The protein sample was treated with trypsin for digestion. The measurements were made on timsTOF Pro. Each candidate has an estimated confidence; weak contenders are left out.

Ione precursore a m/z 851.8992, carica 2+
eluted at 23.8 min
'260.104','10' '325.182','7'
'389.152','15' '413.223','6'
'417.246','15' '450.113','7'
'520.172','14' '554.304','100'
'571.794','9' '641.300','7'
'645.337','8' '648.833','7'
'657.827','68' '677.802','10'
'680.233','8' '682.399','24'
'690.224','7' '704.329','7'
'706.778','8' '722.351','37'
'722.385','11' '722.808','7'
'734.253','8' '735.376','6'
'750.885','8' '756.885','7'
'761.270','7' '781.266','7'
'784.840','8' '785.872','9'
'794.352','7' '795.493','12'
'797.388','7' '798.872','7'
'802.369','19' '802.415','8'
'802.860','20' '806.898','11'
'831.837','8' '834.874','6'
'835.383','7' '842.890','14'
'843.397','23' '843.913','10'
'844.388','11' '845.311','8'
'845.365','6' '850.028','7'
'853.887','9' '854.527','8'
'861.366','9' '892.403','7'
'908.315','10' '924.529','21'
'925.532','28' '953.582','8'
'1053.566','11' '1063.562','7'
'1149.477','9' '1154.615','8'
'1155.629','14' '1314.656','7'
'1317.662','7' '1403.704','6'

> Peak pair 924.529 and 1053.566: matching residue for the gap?
The residue mass of glutamate (E) is 129.043, which matches the gap of 129.037.

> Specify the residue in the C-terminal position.
Arginine, written R.

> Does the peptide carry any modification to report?
Yes, it bears carbamidomethylation on C2 and carbamidomethylation on C4.

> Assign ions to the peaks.
417.246: y(3) +ELR; 554.304: y(4) +H; 682.399: y(5) +K; 795.493: y(6) +L; 924.529: y(7) +E; 1053.566: y(8) +E; 1154.615: y(9) +T; 1314.656: y(10) +C(cam); 657.827: y(10)^2; 722.351: y(11)^2 +E; 802.369: y(12)^2 +C(cam); 260.104: b(2) +VC(cam); 389.152: b(3) +E; 908.315: b(7); 1149.477: b(9) +LK; 648.833: y(10)-H2O^2; 761.270: b(6)-H2O; 842.890: prec-H2O^2; 843.397: prec-NH3^2; 450.113: int C(cam)EC(cam); 520.172: int EC(cam)TE

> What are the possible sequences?
VC(cam)EC(cam)TEELKHELR
Probability: 99%

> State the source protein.
Transforming acidic coiled-coil-containing protein C-terminal domain-containing protein (XAT740_LOCUS23669, A0A814WG32, Adineta ricciae), residues 442 to 454; the same sequence is also encoded elsewhere (other genes: 2).

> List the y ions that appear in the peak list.
y3, y4, y5, y6, y7, y8, y9, y10, y11 and y12.